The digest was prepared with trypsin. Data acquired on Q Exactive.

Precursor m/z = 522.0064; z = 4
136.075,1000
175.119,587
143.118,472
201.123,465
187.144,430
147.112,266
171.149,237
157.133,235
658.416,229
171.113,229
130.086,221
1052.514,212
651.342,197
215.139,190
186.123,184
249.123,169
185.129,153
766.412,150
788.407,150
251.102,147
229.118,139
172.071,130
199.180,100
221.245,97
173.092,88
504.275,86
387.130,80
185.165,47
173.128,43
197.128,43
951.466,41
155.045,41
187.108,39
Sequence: GNDYVVEAGKTYHFTVQ(deam)R, 85%
PTMs: deamidation on Q17
Elemental formula: C93H137N25O30
Theoretical neutral mass: 2083.9963 Da
Matched intensity: 35%
Cleavages seen: 7 of 17
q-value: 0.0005
Neutral mass: 2083.996 Da
Residues the ladder does not order: G1-N2, D3-K10, T15-Q17
Annotation: [(136.075, "Y immonium"), (155.045, "b2-NH3"), (172.071, "b2"), (175.119, "y1"), (504.275, "y4"), (651.342, "y5"), (788.407, "y6"), (951.466, "y7"), (1052.514, "y8")]